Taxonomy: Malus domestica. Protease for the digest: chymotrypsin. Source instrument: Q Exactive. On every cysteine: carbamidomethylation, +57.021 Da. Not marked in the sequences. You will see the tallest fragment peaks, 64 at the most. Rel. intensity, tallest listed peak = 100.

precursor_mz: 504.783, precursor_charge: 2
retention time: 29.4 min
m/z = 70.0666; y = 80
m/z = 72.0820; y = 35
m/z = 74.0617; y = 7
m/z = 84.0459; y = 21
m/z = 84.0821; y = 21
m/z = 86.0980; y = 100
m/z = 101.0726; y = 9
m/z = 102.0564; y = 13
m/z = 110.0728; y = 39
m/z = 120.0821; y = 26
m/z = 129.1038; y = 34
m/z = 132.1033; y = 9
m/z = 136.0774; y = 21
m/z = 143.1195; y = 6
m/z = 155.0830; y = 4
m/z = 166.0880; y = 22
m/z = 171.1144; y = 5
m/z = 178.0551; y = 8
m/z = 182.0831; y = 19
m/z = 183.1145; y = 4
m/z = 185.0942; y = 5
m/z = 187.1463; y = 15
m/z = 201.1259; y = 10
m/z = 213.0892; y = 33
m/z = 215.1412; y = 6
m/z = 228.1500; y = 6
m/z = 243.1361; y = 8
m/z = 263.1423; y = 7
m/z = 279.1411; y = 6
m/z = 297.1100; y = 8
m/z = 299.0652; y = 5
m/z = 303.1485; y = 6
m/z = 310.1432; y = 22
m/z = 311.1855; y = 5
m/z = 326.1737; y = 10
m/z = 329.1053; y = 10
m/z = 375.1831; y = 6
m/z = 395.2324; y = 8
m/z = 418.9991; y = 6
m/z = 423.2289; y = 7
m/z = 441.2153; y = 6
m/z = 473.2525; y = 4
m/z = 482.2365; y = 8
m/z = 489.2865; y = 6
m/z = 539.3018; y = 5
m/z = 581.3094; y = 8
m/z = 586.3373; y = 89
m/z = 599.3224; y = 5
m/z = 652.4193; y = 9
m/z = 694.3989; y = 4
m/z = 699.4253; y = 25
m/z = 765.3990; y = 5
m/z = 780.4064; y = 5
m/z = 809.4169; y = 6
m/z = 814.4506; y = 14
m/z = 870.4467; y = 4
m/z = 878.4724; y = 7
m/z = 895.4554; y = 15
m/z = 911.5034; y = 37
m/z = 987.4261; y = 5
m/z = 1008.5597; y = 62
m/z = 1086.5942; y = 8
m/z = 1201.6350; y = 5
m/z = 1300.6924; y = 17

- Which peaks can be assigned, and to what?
  132.10	y1 +L
489.29	y5
586.34	y6 +P
699.43	y7 +I
814.45	y8 +D
911.50	y9 +P
310.14	b3 +PPD
423.23	b4 +I
201.13	y2-H2O
395.23	a4
1008.56	prec
326.17	int PDI
70.07	P immonium
86.10	L/I immonium

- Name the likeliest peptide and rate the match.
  {"PPDIPGGRSL": "confident, 99%"}

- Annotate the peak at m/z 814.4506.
  m/z 814.4506 = y8; the last 8 residues (DIPGGRSL), charge 1+.

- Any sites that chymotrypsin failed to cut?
  No site was missed.

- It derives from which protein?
  AP2 domain class transcription factor (AP2D6, D5L0Z0), residues 95 to 104 (other genes whose proteins hold it: 3).

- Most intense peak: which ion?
  The ion L/I immonium accounts for m/z 86.0980: the immonium ion of leucine or isoleucine.